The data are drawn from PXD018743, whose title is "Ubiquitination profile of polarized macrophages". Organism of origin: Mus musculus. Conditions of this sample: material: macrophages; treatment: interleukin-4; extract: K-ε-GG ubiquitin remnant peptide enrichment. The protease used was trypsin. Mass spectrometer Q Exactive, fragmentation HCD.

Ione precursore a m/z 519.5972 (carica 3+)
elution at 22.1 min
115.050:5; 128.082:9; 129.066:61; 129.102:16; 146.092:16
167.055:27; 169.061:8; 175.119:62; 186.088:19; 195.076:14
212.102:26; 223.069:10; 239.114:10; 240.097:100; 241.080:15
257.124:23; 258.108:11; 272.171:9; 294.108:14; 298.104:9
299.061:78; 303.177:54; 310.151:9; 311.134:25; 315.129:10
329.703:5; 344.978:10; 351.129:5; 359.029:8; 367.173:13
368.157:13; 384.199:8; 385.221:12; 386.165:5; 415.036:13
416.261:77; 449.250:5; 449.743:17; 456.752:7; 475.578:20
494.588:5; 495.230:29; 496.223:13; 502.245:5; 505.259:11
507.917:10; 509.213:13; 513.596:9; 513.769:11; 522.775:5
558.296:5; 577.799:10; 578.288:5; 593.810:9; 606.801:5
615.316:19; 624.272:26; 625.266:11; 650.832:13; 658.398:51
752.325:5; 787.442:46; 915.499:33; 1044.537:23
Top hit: QQAGQEQEK[GG]LQR
Reliability: confident
Other possibilities: -
Mods: a diglycine remnant of ubiquitin on K9; Chemical formula: C62H105N23O24; Monoisotopic mass: 1555.7703 Da; Intensity explained: 67%; Backbone bonds with an ion: 9 of 11; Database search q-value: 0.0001; Protein match: Outer kinetochore KNL1 complex subunit ZWINT (Zwint, Q9CQU5); Residues: 202-213; Protein's organism: Mus musculus; Observed mass: 1555.770 Da
Annotated peaks:
129.07  internal-AG
175.12  y1
186.09  internal-GQ
239.11  b2-18
240.10  b2-17
257.12  b2
258.11  internal-QE
303.18  y2
310.15  b3-18
311.13  b3-17
315.13  internal-GQE
329.70  y4^2
367.17  b4-18
368.16  b4-17
385.22  y5-18^2
386.17  internal-QEQ
416.26  y3
449.25  y6-18^2
449.74  y6-17^2
495.23  b5-18
513.60  parent-18^3
513.77  y7-18^2
522.78  y7^2
577.80  y8-18^2
578.29  y8-17^2
606.80  y9-17^2
615.32  y9^2
624.27  b6-18
650.83  y10^2
658.40  y4
752.33  b7-18
787.44  y5
915.50  y6
1044.54  y7